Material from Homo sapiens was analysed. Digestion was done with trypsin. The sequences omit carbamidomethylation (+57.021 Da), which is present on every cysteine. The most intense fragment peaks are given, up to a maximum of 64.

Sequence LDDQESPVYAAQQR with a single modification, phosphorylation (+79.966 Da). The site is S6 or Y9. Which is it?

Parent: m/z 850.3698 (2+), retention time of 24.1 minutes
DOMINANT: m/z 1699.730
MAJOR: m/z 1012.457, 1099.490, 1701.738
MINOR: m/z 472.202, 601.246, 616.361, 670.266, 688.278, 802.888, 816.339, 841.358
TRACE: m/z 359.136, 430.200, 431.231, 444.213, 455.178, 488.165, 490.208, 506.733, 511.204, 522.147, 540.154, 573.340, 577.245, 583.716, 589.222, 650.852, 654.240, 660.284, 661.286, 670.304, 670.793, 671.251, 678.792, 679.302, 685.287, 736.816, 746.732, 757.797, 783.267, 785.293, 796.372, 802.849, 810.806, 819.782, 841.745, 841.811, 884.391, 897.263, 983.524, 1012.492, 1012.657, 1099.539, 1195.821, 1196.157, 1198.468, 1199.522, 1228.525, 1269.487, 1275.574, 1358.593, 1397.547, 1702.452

b6 at 688.278, y6 at 816.339 and y8 at 1012.457 can be explained by Y9 but not by S6. The answer is Y9, corresponding to LDDQESPVY(+79.97)AAQQR.

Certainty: high
Annotated peaks: 431.231 [y3]; 455.178 [b4-NH3]; 472.202 [b4]; 506.733 [y8++]; 601.246 [b5]; 660.284 [a6]; 670.266 [b6-H2O]; 671.251 [b6-NH3]; 678.792 [y11++]; 688.278 [b6]; 816.339 [y6]; 841.358 [parent-H2O++]; 884.391 [b8]; 1012.457 [y8]; 1099.490 [y9]; 1198.468 [b10]; 1228.525 [y10]; 1269.487 [b11]; 1397.547 [b12]; 1699.730 [parent]